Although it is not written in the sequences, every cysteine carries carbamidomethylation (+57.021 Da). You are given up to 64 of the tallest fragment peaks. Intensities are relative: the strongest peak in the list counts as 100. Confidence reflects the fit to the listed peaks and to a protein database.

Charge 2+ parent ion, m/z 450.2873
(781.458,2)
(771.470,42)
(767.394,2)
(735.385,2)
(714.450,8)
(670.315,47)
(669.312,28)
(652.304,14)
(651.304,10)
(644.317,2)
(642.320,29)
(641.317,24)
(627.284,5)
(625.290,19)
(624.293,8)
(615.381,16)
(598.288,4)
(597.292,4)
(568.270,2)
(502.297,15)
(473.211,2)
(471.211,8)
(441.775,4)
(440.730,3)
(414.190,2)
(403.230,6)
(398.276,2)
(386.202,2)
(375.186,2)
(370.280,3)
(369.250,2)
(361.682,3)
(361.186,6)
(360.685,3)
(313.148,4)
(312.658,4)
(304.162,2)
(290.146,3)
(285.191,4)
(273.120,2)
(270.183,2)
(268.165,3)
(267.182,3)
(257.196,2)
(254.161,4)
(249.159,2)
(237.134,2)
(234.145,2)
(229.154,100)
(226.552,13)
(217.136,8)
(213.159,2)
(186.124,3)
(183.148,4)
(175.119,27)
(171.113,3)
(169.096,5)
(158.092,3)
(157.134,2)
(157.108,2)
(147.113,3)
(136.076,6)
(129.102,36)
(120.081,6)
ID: KGVIVLDR
How sure: high, 99%
Not ruled out: -
Modifications: none; Molecular formula: C40H74N12O11; Calculated monoisotopic mass: 898.5600 Da; Explained intensity: 27%; Cleavages seen: 7 of 7; Protein's organism: Fervidobacterium changbaicum; Measured neutral mass: 898.560 Da
Assigned peaks:
175.119 → y1
290.146 → y2
403.230 → y3
502.297 → y4
615.381 → y5
714.450 → y6
771.470 → y7
186.124 → b2
285.191 → b3
398.276 → b4
157.108 → y1-H2O
158.092 → y1-NH3
273.120 → y2-NH3
386.202 → y3-NH3
169.096 → b2-NH3
267.182 → b3-H2O
268.165 → b3-NH3
257.196 → a3
370.280 → a4
441.775 → parent-NH3^2+
270.183 → int. GVI
369.250 → int. GVIV

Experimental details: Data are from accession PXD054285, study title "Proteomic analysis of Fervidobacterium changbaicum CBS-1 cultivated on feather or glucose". Sample origin: Fervidobacterium changbaicum. Protease used: trypsin. The instrument used was Orbitrap Exploris 480.